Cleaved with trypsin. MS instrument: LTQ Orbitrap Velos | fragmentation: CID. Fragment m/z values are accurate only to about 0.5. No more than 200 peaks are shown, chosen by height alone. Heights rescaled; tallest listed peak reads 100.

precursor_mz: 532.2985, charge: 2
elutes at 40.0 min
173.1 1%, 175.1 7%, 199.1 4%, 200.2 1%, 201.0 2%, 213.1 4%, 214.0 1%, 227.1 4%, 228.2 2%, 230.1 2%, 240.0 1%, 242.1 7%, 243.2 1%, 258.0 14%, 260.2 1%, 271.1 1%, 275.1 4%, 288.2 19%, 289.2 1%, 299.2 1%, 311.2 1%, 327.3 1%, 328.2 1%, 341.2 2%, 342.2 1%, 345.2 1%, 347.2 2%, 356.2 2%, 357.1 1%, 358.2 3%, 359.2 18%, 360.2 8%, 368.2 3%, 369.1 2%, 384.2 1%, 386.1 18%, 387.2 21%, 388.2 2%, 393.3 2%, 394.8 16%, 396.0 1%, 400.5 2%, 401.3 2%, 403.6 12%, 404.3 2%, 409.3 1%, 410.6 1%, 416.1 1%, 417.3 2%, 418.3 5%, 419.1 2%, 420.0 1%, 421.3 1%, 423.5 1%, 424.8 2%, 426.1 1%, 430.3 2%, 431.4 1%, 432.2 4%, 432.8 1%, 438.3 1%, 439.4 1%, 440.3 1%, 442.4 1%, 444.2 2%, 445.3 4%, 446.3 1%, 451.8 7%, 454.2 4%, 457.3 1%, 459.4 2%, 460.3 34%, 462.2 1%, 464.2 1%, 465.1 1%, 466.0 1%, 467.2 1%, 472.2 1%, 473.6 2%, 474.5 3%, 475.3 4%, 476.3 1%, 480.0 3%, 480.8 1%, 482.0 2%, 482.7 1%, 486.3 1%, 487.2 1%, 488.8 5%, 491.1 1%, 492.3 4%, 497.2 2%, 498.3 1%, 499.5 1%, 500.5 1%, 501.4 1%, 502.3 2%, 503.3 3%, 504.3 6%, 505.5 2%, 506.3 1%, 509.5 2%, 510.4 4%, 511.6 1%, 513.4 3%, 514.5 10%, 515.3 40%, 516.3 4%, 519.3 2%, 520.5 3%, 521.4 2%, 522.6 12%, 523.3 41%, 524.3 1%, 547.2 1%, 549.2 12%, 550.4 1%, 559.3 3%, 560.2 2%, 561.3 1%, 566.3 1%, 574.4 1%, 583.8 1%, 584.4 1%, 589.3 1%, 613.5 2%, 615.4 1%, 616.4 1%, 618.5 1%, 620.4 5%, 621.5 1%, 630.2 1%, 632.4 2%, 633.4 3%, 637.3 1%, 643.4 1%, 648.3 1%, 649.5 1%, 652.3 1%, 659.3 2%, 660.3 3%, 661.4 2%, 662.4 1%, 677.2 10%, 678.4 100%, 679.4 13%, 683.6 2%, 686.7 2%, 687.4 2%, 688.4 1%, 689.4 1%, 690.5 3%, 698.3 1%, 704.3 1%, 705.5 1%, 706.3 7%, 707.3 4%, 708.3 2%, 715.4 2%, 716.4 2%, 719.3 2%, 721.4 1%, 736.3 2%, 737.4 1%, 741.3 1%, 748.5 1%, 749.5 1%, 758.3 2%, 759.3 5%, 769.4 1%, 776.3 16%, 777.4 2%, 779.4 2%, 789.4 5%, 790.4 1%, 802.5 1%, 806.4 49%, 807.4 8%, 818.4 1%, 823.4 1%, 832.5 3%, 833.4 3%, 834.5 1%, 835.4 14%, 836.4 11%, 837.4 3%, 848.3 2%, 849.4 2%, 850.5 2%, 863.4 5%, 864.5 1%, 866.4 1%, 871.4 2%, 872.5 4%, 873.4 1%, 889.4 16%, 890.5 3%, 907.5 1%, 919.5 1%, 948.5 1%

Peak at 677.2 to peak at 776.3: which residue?
Taking the difference yields 99.1, in agreement with valine (V), residue mass 99.1.

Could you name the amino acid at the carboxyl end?
Arginine (R).

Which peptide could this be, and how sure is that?
- SGLQYQVLR, 99%

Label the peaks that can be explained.
y1 175.1
a3 230.1
b3 258.0
y2 288.2
a4 358.2
b4-H2O 368.2
b4 386.1
y3 387.2
y3 13C 388.2
y6²⁺ 403.6
y7²⁺ 460.3
y4 515.3
y4 13C 516.3
p-H2O²⁺ 523.3
b5 549.2
b5 13C 550.4
b6 677.2
y5 678.4
y5 13C 679.4
b7-H2O 758.3
b7-NH3 759.3
b7 776.3
b7 13C 777.4
y6-NH3 789.4
y6-NH3 13C 790.4
y6 806.4
y6 13C 807.4
b8-NH3 872.5
b8-NH3 13C 873.4
b8 889.4
b8 13C 890.5

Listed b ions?
b3, b4, b5, b6, b7 and b8.

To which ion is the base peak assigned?
m/z 678.4, ion y5, the last 5 residues (YQVLR), charge 1+.